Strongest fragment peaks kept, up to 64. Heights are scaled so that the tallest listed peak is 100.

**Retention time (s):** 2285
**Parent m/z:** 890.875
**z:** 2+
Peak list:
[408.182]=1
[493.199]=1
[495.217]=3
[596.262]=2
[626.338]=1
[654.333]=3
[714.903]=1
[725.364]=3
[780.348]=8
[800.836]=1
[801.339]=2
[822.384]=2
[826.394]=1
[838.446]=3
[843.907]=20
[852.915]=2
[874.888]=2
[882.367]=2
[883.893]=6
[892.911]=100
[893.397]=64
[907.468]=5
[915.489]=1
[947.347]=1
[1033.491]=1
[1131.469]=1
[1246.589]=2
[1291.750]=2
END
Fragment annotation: y11 (1246.589), precursor-NH3++ (882.367)
Top hit: ENMC[Carbamidomethyl]PSMNLFSHGTR
Reliability: tentative
Other candidates: none in contention
Neutral mass: 1779.735 Da

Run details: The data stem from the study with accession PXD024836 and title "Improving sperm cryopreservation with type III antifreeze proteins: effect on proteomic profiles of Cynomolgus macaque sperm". The sample: organism: Macaca fascicularis; material: sperm. Proteolysis: trypsin. The mass spectrometer used for acquisition was timsTOF Pro.